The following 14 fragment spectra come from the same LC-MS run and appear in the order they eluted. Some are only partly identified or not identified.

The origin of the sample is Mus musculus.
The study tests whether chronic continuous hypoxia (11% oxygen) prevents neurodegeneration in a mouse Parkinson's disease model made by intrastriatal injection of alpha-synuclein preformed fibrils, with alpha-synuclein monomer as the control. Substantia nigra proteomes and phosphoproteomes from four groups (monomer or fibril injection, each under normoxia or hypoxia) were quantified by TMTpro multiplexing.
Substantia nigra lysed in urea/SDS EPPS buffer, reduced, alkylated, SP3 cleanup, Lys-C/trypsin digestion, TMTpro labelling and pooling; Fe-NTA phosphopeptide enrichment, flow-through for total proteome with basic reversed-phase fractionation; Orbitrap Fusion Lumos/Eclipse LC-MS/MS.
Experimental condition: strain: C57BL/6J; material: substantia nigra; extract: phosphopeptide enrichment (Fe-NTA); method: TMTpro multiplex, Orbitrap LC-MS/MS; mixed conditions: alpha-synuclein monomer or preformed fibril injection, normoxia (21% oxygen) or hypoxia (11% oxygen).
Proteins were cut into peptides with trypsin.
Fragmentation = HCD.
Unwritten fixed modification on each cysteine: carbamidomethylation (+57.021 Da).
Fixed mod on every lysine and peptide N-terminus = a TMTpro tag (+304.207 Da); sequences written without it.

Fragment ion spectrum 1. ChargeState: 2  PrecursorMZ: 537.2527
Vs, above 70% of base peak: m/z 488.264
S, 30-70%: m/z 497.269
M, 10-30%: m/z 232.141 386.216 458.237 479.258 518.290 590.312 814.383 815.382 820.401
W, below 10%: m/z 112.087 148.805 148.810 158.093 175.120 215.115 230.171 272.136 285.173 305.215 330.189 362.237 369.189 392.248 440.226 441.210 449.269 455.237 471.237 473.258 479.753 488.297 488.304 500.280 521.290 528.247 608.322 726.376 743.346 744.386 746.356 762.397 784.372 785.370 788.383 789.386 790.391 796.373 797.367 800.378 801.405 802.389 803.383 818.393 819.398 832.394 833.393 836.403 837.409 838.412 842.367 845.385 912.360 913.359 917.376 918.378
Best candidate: GSS[Phospho]PEGR (very high, 99%)
Annotated peaks:
- y_1, 175.120
- y_2, 232.141
- y_4, 458.237
- b_1, 362.237
- b_2, 449.269
- b_5, 842.367
- y_1-NH3, 158.093
- y_2-NH3, 215.115
- y_4-H2O, 440.226
- y_4-NH3, 441.210
- b_3-H3PO4, 518.290
- b_5-H3PO4, 744.386
- b_6-H3PO4, 801.405
- precursor-H3PO4++, 488.264
- precursor-H2O++, 528.247
- Imm-R-NH3, 112.087
- tag ion, 305.215

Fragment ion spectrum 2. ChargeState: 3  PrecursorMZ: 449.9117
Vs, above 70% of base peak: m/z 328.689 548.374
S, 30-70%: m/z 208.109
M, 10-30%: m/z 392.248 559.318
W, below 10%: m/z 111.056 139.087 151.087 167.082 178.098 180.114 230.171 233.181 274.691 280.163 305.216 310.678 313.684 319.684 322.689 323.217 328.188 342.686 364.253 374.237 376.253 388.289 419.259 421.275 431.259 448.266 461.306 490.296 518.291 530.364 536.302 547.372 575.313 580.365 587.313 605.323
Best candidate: SGSS[Phospho]PPK (high, 95%)
Annotated peaks:
- y_2, 548.374
- y_2++, 274.691
- y_3++, 323.217
- b_1, 392.248
- b_3, 536.302
- y_2-H2O, 530.364
- b_2-H2O, 431.259
- b_3-H2O, 518.291
- b_4-H3PO4, 605.323
- a_1, 364.253
- a_2, 421.275
- tag ion, 305.216

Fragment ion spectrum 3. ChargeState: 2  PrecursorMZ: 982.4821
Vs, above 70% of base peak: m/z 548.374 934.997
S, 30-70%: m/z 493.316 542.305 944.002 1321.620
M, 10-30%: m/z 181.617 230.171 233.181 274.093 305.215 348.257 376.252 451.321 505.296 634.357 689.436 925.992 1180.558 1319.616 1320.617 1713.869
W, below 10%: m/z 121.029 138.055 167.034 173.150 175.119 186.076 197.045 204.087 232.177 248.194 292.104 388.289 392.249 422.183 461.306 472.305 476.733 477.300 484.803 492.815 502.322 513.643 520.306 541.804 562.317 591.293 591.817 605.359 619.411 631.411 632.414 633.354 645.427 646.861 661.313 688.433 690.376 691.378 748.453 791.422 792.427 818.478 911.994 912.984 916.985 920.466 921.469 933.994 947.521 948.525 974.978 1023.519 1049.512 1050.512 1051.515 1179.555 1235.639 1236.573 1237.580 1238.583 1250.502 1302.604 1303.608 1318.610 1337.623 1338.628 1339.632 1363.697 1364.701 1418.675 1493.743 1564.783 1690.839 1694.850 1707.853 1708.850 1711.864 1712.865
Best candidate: AEGAGTEEEGT[Phospho]PK (very high, 99%)
Annotated peaks:
- y_1, 451.321
- y_2, 548.374
- b_1, 376.252
- b_2, 505.296
- b_3, 562.317
- b_4, 633.354
- b_5, 690.376
- b_6, 791.422
- b_7, 920.466
- b_8, 1049.512
- y_3-H3PO4, 631.411
- y_4-H3PO4, 688.433
- b_11-H3PO4, 1318.610
- a_1, 348.257
- a_2, 477.300
- a_4, 605.359
- tag ion, 305.215

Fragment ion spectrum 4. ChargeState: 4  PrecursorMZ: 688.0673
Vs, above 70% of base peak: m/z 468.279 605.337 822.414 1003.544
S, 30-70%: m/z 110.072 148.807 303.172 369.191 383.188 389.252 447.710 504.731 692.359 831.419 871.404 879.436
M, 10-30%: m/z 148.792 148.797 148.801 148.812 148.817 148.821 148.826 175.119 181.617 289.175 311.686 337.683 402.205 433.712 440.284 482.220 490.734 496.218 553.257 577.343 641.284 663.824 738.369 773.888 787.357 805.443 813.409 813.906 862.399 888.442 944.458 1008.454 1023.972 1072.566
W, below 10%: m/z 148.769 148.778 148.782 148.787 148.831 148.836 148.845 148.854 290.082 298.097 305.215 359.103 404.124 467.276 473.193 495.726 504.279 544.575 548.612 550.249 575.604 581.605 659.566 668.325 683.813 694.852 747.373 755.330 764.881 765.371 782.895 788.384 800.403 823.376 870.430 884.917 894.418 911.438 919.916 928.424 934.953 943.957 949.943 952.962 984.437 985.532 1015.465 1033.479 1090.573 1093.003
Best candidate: YHCENPASCRS[Phospho]PTLSTDTLR (high, 90%)
Annotated peaks:
- y_1, 175.119
- y_3, 389.252
- y_4, 504.279
- y_6, 692.359
- y_7, 805.443
- y_9, 1003.544
- y_11++, 663.824
- y_13++, 787.357
- y_15++, 871.404
- y_16++, 928.424
- b_1, 468.279
- b_2, 605.337
- b_2++, 303.172
- b_3, 765.371
- b_3++, 383.188
- b_4, 894.418
- b_4++, 447.710
- b_5, 1008.454
- b_5++, 504.731
- b_6++, 553.257
- y_9-H2O, 985.532
- y_10-H3PO4, 1072.566
- y_12-H3PO4++, 694.852
- y_13-H3PO4++, 738.369
- y_14-H3PO4++, 773.888
- y_15-H3PO4++, 822.414
- y_15-H2O++, 862.399
- y_16-H3PO4++, 879.436
- y_16-NH3++, 919.916
- y_17-H3PO4++, 943.957
- y_17-NH3++, 984.437
- b_5-H2O++, 495.726
- b_5-NH3++, 496.218
- b_15-H3PO4++, 1023.972
- a_1, 440.284
- a_2, 577.343
- precursor-NH3++++, 683.813
- internal CE, 290.082
- internal HC, 298.097
- internal CEN, 404.124
- Imm-H, 110.072
- tag ion, 305.215
- y_17-H3PO4++ 13C, 944.458

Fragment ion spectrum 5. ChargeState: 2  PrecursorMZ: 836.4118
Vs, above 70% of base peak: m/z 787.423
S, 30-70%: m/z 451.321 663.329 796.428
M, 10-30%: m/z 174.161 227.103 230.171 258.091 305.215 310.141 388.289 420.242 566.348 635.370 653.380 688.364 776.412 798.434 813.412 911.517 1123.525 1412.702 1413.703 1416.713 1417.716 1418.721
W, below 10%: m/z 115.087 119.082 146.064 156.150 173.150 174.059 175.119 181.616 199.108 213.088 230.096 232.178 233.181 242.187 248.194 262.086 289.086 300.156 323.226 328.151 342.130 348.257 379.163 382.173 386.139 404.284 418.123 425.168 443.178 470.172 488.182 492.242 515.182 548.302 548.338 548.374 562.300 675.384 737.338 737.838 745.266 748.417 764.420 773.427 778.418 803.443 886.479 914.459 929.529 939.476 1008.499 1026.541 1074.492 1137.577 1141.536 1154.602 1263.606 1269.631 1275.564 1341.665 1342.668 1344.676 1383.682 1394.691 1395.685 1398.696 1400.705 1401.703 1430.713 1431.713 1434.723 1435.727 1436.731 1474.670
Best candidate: DQDLYS[Phospho]DK (very high, 99%)
Annotated peaks:
- y_1, 451.321
- y_2, 566.348
- b_1, 420.242
- b_2, 548.302
- b_3, 663.329
- b_4, 776.412
- b_5, 939.476
- y_2-H2O, 548.338
- y_3-H3PO4, 635.370
- y_4-H3PO4, 798.434
- y_5-H3PO4, 911.517
- y_6-H3PO4, 1026.541
- y_7-H3PO4, 1154.602
- b_6-H3PO4, 1008.499
- b_7-H3PO4, 1123.525
- a_4, 748.417
- precursor-H3PO4++, 787.423
- tag ion, 305.215

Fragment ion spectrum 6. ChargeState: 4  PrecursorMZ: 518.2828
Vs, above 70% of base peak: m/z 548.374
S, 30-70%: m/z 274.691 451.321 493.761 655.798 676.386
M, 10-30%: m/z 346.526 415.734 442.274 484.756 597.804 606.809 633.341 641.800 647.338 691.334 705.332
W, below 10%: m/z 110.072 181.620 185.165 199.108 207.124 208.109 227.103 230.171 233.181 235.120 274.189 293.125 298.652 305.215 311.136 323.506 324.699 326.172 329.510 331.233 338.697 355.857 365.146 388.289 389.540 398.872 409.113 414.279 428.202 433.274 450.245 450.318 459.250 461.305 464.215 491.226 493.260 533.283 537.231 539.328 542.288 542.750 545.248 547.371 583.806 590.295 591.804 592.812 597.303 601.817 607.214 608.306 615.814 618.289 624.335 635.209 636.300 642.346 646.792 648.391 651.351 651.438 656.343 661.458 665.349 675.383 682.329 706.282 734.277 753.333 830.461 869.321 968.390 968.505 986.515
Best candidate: HPHPGSS[Phospho]PEVLPK (moderate, 75%) / HPHPGS[Phospho]SPEVLPK (very low, 25%)
Localization is not certain.
Annotated peaks (first sequence):
- y_1, 451.321
- y_2, 548.374
- y_2++, 274.691
- y_3, 661.458
- y_3++, 331.233
- b_1, 442.274
- b_2, 539.328
- b_3, 676.386
- b_3++, 338.697
- b_5, 830.461
- b_5++, 415.734
- b_6++, 459.250
- b_7++, 542.750
- b_9++, 655.798
- b_10++, 705.332
- b_6-H2O++, 450.245
- b_7-H3PO4, 986.515
- b_7-H3PO4++, 493.761
- b_8-H3PO4++, 542.288
- b_9-H3PO4++, 606.809
- b_9-H2O++, 646.792
- b_10-H3PO4++, 656.343
- a_1, 414.279
- a_3, 648.391
- internal PE-CO, 199.108
- internal PH-CO, 207.124
- internal PE, 227.103
- internal PH, 235.120
- internal PEV, 326.172
- internal PGSS[Phospho], 409.113
- internal PGSS[Phospho]PE, 635.209
- Imm-H, 110.072
- tag ion, 305.215

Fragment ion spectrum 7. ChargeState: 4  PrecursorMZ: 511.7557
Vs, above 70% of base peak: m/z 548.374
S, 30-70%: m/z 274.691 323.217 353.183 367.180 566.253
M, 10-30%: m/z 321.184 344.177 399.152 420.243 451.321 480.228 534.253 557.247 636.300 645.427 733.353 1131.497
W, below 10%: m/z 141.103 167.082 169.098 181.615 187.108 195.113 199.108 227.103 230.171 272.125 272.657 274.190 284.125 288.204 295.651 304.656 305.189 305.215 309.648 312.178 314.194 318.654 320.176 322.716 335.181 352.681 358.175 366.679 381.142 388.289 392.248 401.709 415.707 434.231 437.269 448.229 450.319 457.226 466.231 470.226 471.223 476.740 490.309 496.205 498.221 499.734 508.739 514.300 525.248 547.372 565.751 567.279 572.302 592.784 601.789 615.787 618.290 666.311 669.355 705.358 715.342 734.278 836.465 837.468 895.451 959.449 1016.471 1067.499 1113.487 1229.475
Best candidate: DM[Oxidation]S[Phospho]PPEGDVAPPK (very high, 99%)
Annotated peaks:
- y_1, 451.321
- y_2, 548.374
- y_2++, 274.691
- y_3, 645.427
- y_3++, 323.217
- b_1, 420.243
- b_2, 567.279
- b_3, 734.278
- b_8, 1229.475
- b_3-H3PO4, 636.300
- b_4-H3PO4, 733.353
- b_6-H3PO4, 959.449
- b_7-H3PO4, 1016.471
- b_8-H3PO4, 1131.497
- a_1, 392.248
- internal AP-CO, 141.103
- internal AP, 169.098
- internal PP, 195.113
- internal PE-CO, 199.108
- internal PE, 227.103
- internal GDV, 272.125
- internal PEG, 284.125
- internal PEGD, 399.152
- internal PPEGD, 496.205
- internal PEGDV, 498.221
- tag ion, 305.215

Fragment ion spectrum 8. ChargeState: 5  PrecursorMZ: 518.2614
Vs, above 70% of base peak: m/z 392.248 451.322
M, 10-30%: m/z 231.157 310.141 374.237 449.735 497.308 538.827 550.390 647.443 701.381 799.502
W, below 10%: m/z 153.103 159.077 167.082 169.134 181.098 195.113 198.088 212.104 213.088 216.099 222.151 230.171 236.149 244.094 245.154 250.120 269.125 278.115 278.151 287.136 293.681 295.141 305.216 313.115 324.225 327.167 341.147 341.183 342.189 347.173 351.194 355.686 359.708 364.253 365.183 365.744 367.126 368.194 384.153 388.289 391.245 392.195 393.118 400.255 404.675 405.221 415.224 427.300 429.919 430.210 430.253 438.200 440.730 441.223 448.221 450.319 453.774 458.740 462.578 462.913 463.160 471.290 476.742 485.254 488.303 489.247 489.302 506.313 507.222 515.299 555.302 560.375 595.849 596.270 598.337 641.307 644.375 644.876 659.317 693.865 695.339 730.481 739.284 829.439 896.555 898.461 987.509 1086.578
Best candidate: SPPDQSAVPNT[Phospho]PPST[Phospho]PVK (high, 90%) / SPPDQS[Phospho]AVPNTPPST[Phospho]PVK (very low, 5%)
Localization is not certain.
Annotated peaks (first sequence):
- y_1, 451.322
- y_2, 550.390
- y_3, 647.443
- y_3++, 324.225
- y_7++, 555.302
- b_1, 392.248
- b_2, 489.302
- b_4, 701.381
- b_5, 829.439
- b_7, 987.509
- b_8, 1086.578
- y_4-H3PO4, 730.481
- y_4-H3PO4++, 365.744
- y_5-NH3++, 449.735
- y_7-H3PO4++, 506.313
- b_2-H2O, 471.290
- b_6-H2O, 898.461
- a_1, 364.253
- internal SA, 159.077
- internal PP, 195.113
- internal QS-H2O, 198.088
- internal PN, 212.104
- internal PD, 213.088
- internal QS, 216.099
- internal DQ, 244.094
- internal QSA-H2O, 269.125
- internal QSA, 287.136
- internal PPD, 310.141
- internal PDQ, 341.147
- internal PNT[Phospho], 393.118
- internal PPDQ, 438.200
- internal T[Phospho]PPS, 463.160
- internal PPDQSA, 596.270
- tag ion, 305.216

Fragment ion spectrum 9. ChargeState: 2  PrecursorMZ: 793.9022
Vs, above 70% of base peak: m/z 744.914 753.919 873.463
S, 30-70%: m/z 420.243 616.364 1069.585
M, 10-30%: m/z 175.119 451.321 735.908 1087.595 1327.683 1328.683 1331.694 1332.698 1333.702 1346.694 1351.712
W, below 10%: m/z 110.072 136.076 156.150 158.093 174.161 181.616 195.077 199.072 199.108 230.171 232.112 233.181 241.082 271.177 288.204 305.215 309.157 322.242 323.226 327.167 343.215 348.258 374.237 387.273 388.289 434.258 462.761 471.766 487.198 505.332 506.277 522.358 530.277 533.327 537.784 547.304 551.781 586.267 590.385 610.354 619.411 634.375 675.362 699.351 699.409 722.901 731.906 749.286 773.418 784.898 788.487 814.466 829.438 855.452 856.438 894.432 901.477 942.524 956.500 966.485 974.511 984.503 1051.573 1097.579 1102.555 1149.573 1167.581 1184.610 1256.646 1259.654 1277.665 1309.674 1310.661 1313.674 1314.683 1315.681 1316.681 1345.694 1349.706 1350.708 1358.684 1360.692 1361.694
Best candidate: DLT[Phospho]PTQCVLR (very high, 99%)
Annotated peaks:
- y_1, 175.119
- y_2, 288.204
- y_3, 387.273
- y_4, 547.304
- y_5, 675.362
- y_7, 873.463
- b_1, 420.243
- b_2, 533.327
- y_1-NH3, 158.093
- y_2-NH3, 271.177
- y_4-NH3, 530.277
- y_7-H2O, 855.452
- y_7-NH3, 856.438
- y_8-H3PO4, 956.500
- y_9-H3PO4, 1069.585
- b_3-H3PO4, 616.364
- b_5-H3PO4, 814.466
- b_5-H2O, 894.432
- b_6-H3PO4, 942.524
- b_7-H3PO4, 1102.555
- a_2, 505.332
- precursor-H3PO4++, 744.914
- precursor-H2O++, 784.898
- internal PT, 199.108
- internal PTQ-H2O, 309.157
- internal PTQ, 327.167
- internal PTQC, 487.198
- internal PTQCV, 586.267
- internal PTQCVL, 699.351
- tag ion, 305.215

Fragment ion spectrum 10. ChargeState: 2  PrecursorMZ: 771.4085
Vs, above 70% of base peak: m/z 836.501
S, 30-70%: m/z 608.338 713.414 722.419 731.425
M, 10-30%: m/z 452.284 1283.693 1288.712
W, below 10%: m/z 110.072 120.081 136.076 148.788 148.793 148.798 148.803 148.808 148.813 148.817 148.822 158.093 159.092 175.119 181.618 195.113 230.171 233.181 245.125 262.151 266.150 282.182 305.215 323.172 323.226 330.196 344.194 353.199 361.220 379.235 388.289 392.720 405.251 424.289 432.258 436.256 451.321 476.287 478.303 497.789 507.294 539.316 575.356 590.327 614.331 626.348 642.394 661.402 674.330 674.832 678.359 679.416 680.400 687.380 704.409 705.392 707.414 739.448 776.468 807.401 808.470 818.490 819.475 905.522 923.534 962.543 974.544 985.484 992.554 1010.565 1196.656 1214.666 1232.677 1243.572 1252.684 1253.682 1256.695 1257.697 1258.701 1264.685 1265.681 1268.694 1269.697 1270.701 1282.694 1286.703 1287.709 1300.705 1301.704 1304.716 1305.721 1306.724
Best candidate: FSS[Phospho]PPPLAVSR (very high, 98%)
Annotated peaks:
- y_1, 175.119
- y_2, 262.151
- y_3, 361.220
- y_4, 432.258
- y_6, 642.394
- y_7, 739.448
- y_8, 836.501
- b_1, 452.284
- b_2, 539.316
- y_1-NH3, 158.093
- y_2-NH3, 245.125
- y_3-NH3, 344.194
- y_8-H2O, 818.490
- y_8-NH3, 819.475
- y_9-H3PO4, 905.522
- y_9-H2O, 985.484
- y_10-H3PO4, 992.554
- b_3-H3PO4, 608.338
- b_4-H3PO4, 705.392
- a_1, 424.289
- precursor-H3PO4++, 722.419
- internal PP, 195.113
- internal PLA, 282.182
- internal PPLA, 379.235
- internal PPPL, 405.251
- internal PPPLA, 476.287
- internal PPLAV, 478.303
- internal PPPLAV, 575.356
- Imm-F, 120.081
- tag ion, 305.215

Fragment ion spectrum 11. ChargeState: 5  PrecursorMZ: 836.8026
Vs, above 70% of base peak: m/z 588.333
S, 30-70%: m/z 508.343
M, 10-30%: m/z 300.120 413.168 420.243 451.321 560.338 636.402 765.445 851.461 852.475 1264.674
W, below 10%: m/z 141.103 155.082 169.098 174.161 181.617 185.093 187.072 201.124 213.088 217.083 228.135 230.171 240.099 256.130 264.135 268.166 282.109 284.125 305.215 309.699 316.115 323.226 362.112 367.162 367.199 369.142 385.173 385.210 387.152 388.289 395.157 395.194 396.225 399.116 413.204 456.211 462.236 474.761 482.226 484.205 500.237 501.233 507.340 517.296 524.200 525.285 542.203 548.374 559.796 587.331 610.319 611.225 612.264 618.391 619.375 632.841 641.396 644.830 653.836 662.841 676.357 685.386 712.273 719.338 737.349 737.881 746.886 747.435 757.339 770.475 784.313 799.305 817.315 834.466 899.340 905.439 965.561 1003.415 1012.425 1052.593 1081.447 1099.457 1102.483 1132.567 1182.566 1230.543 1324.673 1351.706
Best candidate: DPAPPS[Phospho]PTSTSPAVQPGEEAQGDDLSPDSLSEQGK (high, 85%)
Annotated peaks:
- y_1, 451.321
- y_2, 508.343
- y_3, 636.402
- y_4, 765.445
- y_5, 852.475
- y_6, 965.561
- y_7, 1052.593
- y_9, 1264.674
- y_9++, 632.841
- y_10, 1351.706
- y_10++, 676.357
- y_32^5, 719.338
- b_1, 420.243
- b_2, 517.296
- b_3, 588.333
- b_4, 685.386
- y_3-H2O, 618.391
- y_3-NH3, 619.375
- y_4-H2O, 747.435
- y_5-H2O, 834.466
- b_6-H3PO4, 851.461
- b_11-H3PO4, 1324.673
- a_3, 560.338
- internal PA-CO, 141.103
- internal PG, 155.082
- internal PA, 169.098
- internal SP, 185.093
- internal GE, 187.072
- internal LS, 201.124
- internal PD, 213.088
- internal SE, 217.083
- internal VQ, 228.135
- internal SPA, 256.130
- internal PAV, 268.166
- internal SPD-H2O, 282.109
- internal PGE, 284.125
- internal SPD, 300.120
- internal GEE, 316.115
- internal PPS[Phospho], 362.112
- internal GEEA, 387.152
- internal PAVQ, 396.225
- internal PGEE, 413.168
- internal DLSP, 413.204
- internal PGEEA, 484.205
- internal PDSLS, 500.237
- internal PGEEAQ, 612.264
- tag ion, 305.215

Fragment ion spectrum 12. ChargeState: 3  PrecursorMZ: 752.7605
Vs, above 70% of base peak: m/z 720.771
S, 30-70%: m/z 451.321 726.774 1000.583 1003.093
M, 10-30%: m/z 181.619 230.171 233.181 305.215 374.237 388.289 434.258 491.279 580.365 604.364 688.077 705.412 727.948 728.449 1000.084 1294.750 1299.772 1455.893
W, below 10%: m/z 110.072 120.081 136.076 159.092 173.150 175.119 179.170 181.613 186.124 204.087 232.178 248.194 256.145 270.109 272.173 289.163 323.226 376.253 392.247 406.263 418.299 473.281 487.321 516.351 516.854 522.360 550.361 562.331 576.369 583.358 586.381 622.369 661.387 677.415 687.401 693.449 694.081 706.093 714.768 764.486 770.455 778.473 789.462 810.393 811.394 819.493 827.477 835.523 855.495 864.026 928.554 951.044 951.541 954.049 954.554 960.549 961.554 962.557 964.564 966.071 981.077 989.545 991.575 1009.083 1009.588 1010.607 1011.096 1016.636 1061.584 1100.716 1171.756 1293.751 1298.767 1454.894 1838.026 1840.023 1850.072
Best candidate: EGITPWAS[Phospho]FKK (very high, 98%)
Annotated peaks:
- y_1, 451.321
- b_1, 434.258
- b_2, 491.279
- b_3, 604.364
- b_4, 705.412
- y_4-H3PO4++, 550.361
- b_4-H2O, 687.401
- a_1, 406.263
- a_3, 576.369
- a_4, 677.415
- Imm-F, 120.081
- Imm-W, 159.092
- tag ion, 305.215

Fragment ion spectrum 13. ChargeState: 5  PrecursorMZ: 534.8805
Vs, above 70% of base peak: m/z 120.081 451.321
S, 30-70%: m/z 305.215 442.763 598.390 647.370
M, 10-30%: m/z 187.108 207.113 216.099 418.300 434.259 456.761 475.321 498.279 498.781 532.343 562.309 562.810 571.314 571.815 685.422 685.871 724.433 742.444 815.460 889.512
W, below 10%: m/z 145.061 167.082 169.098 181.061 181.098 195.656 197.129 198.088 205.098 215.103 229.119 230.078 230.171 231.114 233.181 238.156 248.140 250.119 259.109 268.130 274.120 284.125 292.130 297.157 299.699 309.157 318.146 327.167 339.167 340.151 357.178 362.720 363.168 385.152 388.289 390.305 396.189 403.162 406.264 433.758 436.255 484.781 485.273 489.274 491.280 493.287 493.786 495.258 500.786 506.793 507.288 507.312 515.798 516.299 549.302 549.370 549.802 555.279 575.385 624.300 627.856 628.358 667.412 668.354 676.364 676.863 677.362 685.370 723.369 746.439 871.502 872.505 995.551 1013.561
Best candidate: LGGDVS[Phospho]PTQIDVSQFGSFK (very high, 99%)
Annotated peaks:
- y_1, 451.321
- y_2, 598.390
- y_2++, 299.699
- y_3, 685.422
- y_4, 742.444
- y_5, 889.512
- b_1, 418.300
- b_2, 475.321
- b_3, 532.343
- b_4, 647.370
- b_5, 746.439
- y_3-H2O, 667.412
- y_4-H2O, 724.433
- y_4-H2O++, 362.720
- y_5-H2O, 871.502
- y_5-H2O++, 436.255
- b_6-H3PO4, 815.460
- b_8-H3PO4, 1013.561
- a_1, 390.305
- precursor++++, 668.354
- internal GS, 145.061
- internal VS-H2O, 169.098
- internal VS, 187.108
- internal SQ-H2O, 198.088
- internal FG, 205.098
- internal DV, 215.103
- internal SQ, 216.099
- internal ID, 229.119
- internal GGD, 230.078
- internal FGS-H2O, 274.120
- internal FGS, 292.130
- internal PTQ-H2O, 309.157
- internal PTQ, 327.167
- internal QID, 357.178
- internal SQF, 363.168
- internal PTQID, 555.279
- Imm-F, 120.081
- tag ion, 305.215
- y_5-H2O 13C, 872.505

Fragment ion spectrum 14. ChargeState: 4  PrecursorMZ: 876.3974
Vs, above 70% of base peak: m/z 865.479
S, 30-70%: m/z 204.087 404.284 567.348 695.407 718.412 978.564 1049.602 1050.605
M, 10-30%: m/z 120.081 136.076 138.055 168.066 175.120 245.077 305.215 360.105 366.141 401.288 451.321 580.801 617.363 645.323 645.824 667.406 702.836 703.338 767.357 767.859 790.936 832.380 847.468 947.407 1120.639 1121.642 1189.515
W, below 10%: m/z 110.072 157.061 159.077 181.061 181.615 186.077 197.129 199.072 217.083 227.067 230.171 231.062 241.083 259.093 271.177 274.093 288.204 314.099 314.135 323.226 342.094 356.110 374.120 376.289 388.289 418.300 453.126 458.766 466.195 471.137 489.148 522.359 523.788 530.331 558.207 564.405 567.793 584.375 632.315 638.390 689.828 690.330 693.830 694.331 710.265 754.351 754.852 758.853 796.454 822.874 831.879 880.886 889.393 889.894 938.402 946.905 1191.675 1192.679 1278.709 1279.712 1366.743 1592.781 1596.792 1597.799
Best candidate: VYQTS[Phospho]PTDEDEEDDESSAAALFTSELLR (high, 95%)
Annotated peaks:
- y_1, 175.120
- y_2, 288.204
- y_3, 401.288
- y_4, 530.331
- y_5, 617.363
- y_6, 718.412
- y_7, 865.479
- y_8, 978.564
- y_9, 1049.602
- y_10, 1120.639
- y_11, 1191.675
- y_12, 1278.709
- b_1, 404.284
- b_2, 567.348
- b_3, 695.407
- b_4, 796.454
- y_2-NH3, 271.177
- y_7-H2O, 847.468
- y_15-NH3, 1592.781
- a_1, 376.289
- a_3, 667.406
- internal SA, 159.077
- internal TD-H2O, 199.072
- internal TD, 217.083
- internal DE-H2O, 227.067
- internal DD, 231.062
- internal EE-H2O, 241.083
- internal DE, 245.077
- internal EE, 259.093
- internal PTD, 314.135
- internal DED-H2O, 342.094
- internal EDE-H2O, 356.110
- internal DED, 360.105
- internal EDE, 374.120
- internal DEDE, 489.148
- internal PTDED, 558.207
- Imm-F, 120.081
- Imm-Y, 136.076
- tag ion, 305.215
- y_9 13C, 1050.605
- y_10 13C, 1121.642
- y_11 13C, 1192.679
- y_12 13C, 1279.712